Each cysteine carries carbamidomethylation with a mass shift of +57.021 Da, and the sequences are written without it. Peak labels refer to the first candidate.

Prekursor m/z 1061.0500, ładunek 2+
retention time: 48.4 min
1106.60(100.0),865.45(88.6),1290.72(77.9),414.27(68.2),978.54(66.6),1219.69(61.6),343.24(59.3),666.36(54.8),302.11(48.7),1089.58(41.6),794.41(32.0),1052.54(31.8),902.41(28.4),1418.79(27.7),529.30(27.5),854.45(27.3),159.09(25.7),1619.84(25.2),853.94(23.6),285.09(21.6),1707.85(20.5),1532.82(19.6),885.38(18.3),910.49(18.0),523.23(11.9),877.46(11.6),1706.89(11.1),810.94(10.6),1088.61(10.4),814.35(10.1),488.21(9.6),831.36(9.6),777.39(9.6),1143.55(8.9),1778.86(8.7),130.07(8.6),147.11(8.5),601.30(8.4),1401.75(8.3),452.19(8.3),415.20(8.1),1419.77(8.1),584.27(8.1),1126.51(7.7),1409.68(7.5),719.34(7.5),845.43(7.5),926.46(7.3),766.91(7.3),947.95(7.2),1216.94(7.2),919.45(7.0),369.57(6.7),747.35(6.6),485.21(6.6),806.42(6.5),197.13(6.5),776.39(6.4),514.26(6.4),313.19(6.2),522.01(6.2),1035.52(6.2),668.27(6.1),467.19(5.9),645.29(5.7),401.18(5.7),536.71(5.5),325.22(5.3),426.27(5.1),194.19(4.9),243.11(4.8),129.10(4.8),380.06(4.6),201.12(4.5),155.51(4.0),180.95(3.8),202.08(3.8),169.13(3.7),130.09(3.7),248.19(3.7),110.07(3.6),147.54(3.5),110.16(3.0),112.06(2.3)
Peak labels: y1 +K 147.11, y3 +PV 343.24, y4 +A 414.27, y5 +D 529.30, y6 +H 666.36, y7 +Q 794.41, y8 +A 865.45, y9 +I 978.54, y10 +Q 1106.60, y11 +I 1219.69, y12 +A 1290.72, y13 +Q 1418.79, y14 +N 1532.82, y14++ 766.91, y15 +S 1619.84, y16 +S 1706.89, y16++ 853.94, y17++ +L 910.49, b2 +WD 302.11, b3 +L 415.20, b7 831.36, b8 +A 902.41, b10 +IQ 1143.55, b16 1778.86, y1-H2O 129.10, y1-NH3 130.09, y3-H2O 325.22, y7-H2O 776.39, y7-NH3 777.39, y10-H2O 1088.61, y10-NH3 1089.58, y13-NH3 1401.75, y16-NH3++ 845.43, b7-NH3 814.35, b8-NH3 885.38, b10-NH3 1126.51, p-NH3++ 1052.54, int PV-CO 169.13, int PV 197.13, int LS 201.12, int SN 202.08, int NQ 243.11, int QAI 313.19, int SNQA 401.18, int AIQI 426.27, int AQHD 452.19, imm. H 110.07, imm. W 159.09
Putative IDs: {"WDLSSNQAIQIAQHDAPVK": "secure, 99%"}
Mods: none | Elemental formula: C93H145N27O30 | Precursor error: +9.6 ppm | Explained intensity: 80% | Protein: mRNA export factor RAE1 (RAE1, P78406) | Taxon: Homo sapiens | Neutral mass: 2120.085 Da | Residues whose order the peaks leave open: W1-D2, P17-V18

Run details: The sample is from Homo sapiens. Precursor fragmentation: HCD.